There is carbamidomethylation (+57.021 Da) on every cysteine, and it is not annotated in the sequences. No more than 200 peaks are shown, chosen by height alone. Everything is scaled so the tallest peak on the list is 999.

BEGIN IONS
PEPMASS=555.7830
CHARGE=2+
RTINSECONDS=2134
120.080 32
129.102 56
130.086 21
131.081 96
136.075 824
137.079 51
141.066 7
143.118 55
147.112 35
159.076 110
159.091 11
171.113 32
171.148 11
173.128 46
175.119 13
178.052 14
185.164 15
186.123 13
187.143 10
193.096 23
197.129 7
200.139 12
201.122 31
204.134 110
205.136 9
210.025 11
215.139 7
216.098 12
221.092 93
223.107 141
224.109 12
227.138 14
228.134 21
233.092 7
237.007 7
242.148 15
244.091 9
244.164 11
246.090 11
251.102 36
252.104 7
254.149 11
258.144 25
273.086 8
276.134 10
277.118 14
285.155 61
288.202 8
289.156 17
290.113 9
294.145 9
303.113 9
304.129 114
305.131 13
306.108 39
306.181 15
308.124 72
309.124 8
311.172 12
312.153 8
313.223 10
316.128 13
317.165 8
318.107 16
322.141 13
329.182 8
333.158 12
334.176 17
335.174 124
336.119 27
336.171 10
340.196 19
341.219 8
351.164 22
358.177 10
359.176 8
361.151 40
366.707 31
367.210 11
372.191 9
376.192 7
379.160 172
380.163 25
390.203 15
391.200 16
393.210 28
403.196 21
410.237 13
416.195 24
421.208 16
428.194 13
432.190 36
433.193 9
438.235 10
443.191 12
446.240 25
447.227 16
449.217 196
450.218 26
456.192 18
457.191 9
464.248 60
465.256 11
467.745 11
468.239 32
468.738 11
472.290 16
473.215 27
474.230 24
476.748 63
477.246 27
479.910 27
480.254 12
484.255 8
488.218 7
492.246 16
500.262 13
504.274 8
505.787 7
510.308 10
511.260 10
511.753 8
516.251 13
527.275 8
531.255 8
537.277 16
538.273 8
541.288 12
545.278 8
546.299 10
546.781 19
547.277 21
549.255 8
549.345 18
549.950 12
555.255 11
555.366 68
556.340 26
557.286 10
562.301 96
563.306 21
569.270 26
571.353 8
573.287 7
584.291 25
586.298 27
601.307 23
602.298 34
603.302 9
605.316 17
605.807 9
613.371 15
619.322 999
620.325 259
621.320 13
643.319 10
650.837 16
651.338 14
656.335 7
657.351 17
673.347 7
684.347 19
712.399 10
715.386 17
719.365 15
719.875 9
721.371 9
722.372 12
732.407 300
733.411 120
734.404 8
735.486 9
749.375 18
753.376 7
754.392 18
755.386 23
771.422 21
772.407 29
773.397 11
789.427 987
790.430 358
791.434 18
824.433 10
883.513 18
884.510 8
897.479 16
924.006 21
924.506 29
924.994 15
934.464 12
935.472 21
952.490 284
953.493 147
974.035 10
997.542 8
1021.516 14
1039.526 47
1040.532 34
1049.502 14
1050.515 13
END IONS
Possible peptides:
#1 ASYGIGLNMGK	99%
Modifications: none
Error: -2.2 ppm
Share of listed intensity explained: 80%
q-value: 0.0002
Observed mass: 1109.551 Da
Order not fixed by the main ion series: none
Peak assignments:
mz,ion
129.102,y1-H2O
130.086,y1-NH3
131.081,a2
136.075,Imm-Y
137.079,Imm-Y 13C
141.066,b2-H2O
143.118,GI-CO internal
147.112,y1
159.076,b2
171.113,GI internal
186.123,y2-H2O
193.096,YG-CO internal
200.139,LN-CO internal
204.134,y2
205.136,y2 13C
221.092,YG internal
223.107,SY-CO internal
224.109,SY-CO internal 13C
228.134,LN internal
233.092,SY-H2O internal
246.090,NM internal
251.102,SY internal
252.104,SY internal 13C
285.155,GLN internal
290.113,SYG-H2O internal
294.145,a3
303.113,NMG internal
304.129,b3-H2O
305.131,b3-H2O 13C
308.124,SYG internal
309.124,SYG internal 13C
317.165,y3-H2O
322.141,b3
334.176,YGI internal
335.174,y3
341.219,GIGL internal
351.164,a4
359.176,LNM internal
361.151,b4-H2O
366.707,y7(2+)
367.210,y7(2+) 13C
379.160,b4
380.163,b4 13C
391.200,YGIG internal
416.195,GLNM internal
421.208,SYGI internal
432.190,y4-NH3
433.193,y4-NH3 13C
449.217,y4
450.218,y4 13C
464.248,a5
465.256,a5 13C
468.239,y9-NH3(2+)
468.738,y9-NH3(2+) 13C
474.230,b5-H2O
476.748,y9(2+)
477.246,y9(2+) 13C
492.246,b5
511.260,y10-H2O(2+)
511.753,y10-NH3(2+)
531.255,b6-H2O
545.278,y5-NH3
546.781,precursor-H2O(2+)
562.301,y5
563.306,y5 13C
602.298,y6-NH3
603.302,y6-NH3 13C
619.322,y6
620.325,y6 13C
715.386,y7-NH3
732.407,y7
733.411,y7 13C
772.407,y8-NH3
789.427,y8
790.430,y8 13C
791.434,y8 13C2
935.472,y9-NH3
952.490,y9
953.493,y9 13C
1021.516,y10-H2O
1039.526,y10
1040.532,y10 13C

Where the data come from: Protein cleavage by trypsin. Acquisition details: instrument LTQ Orbitrap Elite, fragmentation HCD.